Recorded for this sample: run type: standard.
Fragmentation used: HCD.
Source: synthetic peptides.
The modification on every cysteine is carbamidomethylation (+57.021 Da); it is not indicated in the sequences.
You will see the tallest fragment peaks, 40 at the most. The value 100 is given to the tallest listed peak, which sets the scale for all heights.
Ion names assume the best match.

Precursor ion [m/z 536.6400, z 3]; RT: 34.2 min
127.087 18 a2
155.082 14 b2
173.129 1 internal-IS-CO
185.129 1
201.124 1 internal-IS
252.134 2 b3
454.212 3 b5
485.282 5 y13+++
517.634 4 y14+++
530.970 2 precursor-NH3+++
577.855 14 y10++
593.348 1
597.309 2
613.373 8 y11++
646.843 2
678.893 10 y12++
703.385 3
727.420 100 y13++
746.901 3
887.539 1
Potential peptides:
- GPPMAPIIISQRTAR: good, 90%
Explained intensity: 93%
Observed mass: 1606.898 Da
Order not shown by the fragments: P6-R15